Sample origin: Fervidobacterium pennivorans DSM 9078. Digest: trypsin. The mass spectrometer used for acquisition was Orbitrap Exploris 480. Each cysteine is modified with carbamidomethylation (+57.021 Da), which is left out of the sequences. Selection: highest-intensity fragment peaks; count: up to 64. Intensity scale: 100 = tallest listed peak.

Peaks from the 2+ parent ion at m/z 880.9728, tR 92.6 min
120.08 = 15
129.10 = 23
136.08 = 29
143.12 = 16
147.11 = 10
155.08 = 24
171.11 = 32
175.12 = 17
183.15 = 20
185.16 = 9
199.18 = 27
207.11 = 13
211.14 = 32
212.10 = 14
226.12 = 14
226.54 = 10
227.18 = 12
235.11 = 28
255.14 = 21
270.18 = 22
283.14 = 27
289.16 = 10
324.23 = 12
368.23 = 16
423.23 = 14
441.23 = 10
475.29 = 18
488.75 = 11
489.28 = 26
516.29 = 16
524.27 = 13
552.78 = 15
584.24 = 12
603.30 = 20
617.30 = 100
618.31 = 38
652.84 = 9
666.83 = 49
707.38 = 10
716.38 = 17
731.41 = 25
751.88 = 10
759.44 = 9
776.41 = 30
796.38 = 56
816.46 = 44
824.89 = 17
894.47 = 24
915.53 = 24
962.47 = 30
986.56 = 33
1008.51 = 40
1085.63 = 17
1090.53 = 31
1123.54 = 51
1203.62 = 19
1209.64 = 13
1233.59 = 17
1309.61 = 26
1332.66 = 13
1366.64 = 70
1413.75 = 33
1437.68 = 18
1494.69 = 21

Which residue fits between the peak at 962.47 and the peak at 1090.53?
Peak-to-peak difference 128.06; matches glutamine (Q), residue mass 128.06.

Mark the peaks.
* 175.12 = y1
* 516.29 = y4
* 776.41 = y6
* 962.47 = y8
* 1090.53 = y9
* 1203.62 = y10
* 1413.75 = y12
* 707.38 = y12 2+
* 235.11 = b2
* 207.11 = a2
* 120.08 = Imm-F
* 136.08 = Imm-Y

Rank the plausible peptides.
YALPLIQGEPYPPFR
ID confidence: confident, 99%
Another precursor seems to contribute: IIPPLITGHEMAGEVVAVGNAVTQVK (3+, m/z 881.82): y1 147.11, b2 227.18, b3 324.23, y4 475.29, y7 759.44, y8 816.46, y9 915.53, y10 986.56, y11 1085.63